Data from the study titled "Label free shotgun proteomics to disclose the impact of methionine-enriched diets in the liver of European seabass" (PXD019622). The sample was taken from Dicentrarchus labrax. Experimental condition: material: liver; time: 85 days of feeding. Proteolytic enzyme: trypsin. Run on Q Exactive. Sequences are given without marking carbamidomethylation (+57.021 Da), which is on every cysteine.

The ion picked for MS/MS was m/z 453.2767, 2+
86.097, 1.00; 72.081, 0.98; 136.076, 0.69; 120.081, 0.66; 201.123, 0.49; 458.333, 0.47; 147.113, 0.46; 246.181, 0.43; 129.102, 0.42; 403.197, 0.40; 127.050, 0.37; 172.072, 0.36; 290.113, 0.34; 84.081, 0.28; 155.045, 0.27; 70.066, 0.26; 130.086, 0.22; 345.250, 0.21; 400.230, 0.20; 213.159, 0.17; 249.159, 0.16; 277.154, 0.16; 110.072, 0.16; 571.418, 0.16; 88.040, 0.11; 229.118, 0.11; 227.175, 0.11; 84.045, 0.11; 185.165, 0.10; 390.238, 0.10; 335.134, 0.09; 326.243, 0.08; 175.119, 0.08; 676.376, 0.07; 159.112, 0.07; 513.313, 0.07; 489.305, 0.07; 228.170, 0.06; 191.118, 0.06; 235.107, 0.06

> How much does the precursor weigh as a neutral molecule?
904.539 Da, obtained as 2 × (m/z − 1.00728).

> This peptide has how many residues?
The peptide is 8 residues long.

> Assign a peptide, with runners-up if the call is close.
GNYILVVK - almost certain

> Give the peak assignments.
72.081 -> imm. V | 84.081 -> imm. K-NH3 | 86.097 -> imm. L/I | 129.102 -> y1-H2O | 130.086 -> y1-NH3 | 136.076 -> imm. Y | 147.113 -> y1 | 155.045 -> b2-NH3 | 172.072 -> b2 | 185.165 -> int. LV-CO | 213.159 -> int. LV | 227.175 -> int. IL | 228.170 -> y2-H2O | 246.181 -> y2 | 249.159 -> int. YI-CO | 277.154 -> int. YI | 326.243 -> int. ILV | 335.134 -> b3 | 345.250 -> y3 | 390.238 -> int. YIL | 458.333 -> y4 | 489.305 -> int. YILV | 571.418 -> y5

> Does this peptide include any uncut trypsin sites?
Missed sites: 0.